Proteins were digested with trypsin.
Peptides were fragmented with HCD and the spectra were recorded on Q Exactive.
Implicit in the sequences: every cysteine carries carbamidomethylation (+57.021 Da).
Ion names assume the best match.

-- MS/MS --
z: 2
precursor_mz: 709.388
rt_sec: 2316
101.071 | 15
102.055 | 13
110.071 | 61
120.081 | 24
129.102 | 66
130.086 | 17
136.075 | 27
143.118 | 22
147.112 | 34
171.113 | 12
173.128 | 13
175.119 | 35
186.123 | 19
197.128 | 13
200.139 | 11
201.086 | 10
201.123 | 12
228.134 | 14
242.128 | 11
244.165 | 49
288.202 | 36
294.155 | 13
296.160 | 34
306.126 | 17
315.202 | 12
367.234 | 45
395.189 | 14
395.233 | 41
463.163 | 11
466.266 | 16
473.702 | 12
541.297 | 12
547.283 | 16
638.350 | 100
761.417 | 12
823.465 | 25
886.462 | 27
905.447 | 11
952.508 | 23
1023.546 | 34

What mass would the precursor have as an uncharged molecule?
1416.761 Da [(m/z − 1.00728) × 2].

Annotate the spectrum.
147.112  y1
244.165  y2
315.202  y3
541.297  y5
638.350  y6
823.465  y8
952.508  y9
1023.546  y10
296.160  b3
466.266  b5
129.102  y1-H2O
130.086  y1-NH3
197.128  a2
143.118  AV-CO internal
171.113  AV internal
186.123  GK internal
201.086  AE internal
395.189  PPEA internal
101.071  immonium Q
102.055  immonium E

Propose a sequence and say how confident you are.
[Gln->pyro-Glu]-QLAVAEGKPPEAPK
Confidence: almost certain
Competing matches: -